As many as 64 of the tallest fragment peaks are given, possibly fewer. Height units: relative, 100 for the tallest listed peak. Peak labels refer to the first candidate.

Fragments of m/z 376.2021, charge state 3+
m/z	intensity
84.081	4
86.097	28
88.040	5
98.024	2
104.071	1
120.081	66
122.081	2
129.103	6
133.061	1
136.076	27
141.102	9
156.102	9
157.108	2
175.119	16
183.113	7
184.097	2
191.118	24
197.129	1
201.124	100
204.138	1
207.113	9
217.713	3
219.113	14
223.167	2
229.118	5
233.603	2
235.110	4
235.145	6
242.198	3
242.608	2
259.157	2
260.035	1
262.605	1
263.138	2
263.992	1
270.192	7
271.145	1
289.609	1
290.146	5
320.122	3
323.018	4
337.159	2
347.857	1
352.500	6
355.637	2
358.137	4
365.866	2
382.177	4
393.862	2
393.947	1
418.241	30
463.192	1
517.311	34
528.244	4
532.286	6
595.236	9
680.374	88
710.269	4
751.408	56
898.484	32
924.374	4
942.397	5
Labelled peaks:
- 175.12: y1
- 290.15: y2
- 418.24: y3
- 517.31: y4
- 259.16: y4^2
- 680.37: y5
- 751.41: y6
- 898.48: y7
- 229.12: b2
- 157.11: y1-H2O
- 88.04: a1
- 201.12: a2
- 191.12: internal FA-CO
- 207.11: internal AY-CO
- 219.11: internal FA
- 235.11: internal AY
- 235.15: internal YV-CO
- 263.14: internal YV
- 382.18: internal FAY
- 84.08: immonium K-NH3
- 86.10: immonium L/I
- 120.08: immonium F
- 136.08: immonium Y
Top candidate: DIFAYVKDR (99%)
Molecular formula: C52H79N13O15; Bond coverage: 7 of 8; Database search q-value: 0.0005; Protein: Bromodomain adjacent to zinc finger domain protein 1A (BAZ1A, Q9NRL2); Protein positions: 107-115; Taxon: Homo sapiens; Precursor neutral mass: 1125.584 Da

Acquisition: Species: Homo sapiens. Recorded for this sample: extract: MHC class I immunoprecipitated peptides. Data were acquired on peptides that had not been treated with a protease. Note that the instrument was orbitrap.